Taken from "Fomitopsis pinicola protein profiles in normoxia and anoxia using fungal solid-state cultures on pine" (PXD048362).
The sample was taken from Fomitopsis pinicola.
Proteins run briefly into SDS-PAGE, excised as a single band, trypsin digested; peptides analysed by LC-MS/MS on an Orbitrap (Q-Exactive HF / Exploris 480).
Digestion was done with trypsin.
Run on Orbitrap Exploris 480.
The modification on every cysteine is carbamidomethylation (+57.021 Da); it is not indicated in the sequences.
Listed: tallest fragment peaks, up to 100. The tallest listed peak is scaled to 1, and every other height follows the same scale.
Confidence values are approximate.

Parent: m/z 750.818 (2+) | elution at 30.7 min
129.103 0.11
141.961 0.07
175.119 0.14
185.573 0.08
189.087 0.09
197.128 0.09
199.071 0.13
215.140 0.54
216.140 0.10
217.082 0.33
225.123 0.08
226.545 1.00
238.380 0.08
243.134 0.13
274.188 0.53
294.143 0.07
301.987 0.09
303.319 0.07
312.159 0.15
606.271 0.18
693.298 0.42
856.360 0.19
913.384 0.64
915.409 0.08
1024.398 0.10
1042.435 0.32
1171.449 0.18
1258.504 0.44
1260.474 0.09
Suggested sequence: ELSEEGYSGCDVR [99%]
Modified residues: only the fixed ones
Chemical formula: C60H93N17O26S
Theoretical neutral mass: 1499.6198 Da
Intensity explained: 66%
Bond coverage: 8 of 12
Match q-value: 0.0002
Measured neutral mass: 1499.621 Da
Peak annotations: 175.119 = y_1, 189.087 = int SE-CO, 199.071 = int SE-H2O, 215.140 = a_2, 217.082 = int SE, 225.123 = b_2-H2O, 243.134 = b_2, 274.188 = y_2, 312.159 = b_3-H2O, 606.271 = y_5, 693.298 = y_6, 856.360 = y_7, 913.384 = y_8, 1042.435 = y_9, 1258.504 = y_11